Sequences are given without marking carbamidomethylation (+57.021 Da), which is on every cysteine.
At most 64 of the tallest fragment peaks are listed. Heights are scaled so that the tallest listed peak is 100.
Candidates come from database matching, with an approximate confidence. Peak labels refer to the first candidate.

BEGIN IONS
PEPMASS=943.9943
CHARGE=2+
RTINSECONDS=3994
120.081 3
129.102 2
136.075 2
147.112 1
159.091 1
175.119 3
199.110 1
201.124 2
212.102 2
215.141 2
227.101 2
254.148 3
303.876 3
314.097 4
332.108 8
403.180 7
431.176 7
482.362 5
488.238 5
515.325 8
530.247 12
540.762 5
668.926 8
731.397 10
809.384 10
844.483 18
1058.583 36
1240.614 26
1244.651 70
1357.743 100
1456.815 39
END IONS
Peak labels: 175.119 is y1, 515.325 is y5, 731.397 is y7, 844.483 is y8, 1058.583 is y10, 1244.651 is y11, 1357.743 is y12, 1456.815 is y13, 332.108 is b3, 431.176 is b4, 530.247 is b5, 314.097 is b3-H2O, 403.180 is a4, 201.124 is int(LS), 159.091 is imm. W
Suggested sequence: DTDVVLWDVLSEAGLVR (prob. 0.99)
Modifications: none
Monoisotopic mass: 1885.9785 Da
Error: -2.4 ppm
Explained intensity: 81%
Order taken from the database: D1-D3, D8-V9, S11-E12, A13-V16

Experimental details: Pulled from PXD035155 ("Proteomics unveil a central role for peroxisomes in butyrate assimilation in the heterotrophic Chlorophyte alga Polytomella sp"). Sample: Polytomella sp. SAG 198.80. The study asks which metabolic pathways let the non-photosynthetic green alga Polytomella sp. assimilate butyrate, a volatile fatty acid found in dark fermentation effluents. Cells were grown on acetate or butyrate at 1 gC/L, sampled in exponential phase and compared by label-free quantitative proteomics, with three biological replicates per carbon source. Experimental condition: strain: SAG 198.80; material: cells; medium: HBP medium with butyrate (1 gC/L); time: exponential growth phase. Digest: trypsin. Analysis was carried out on Q Exactive HF.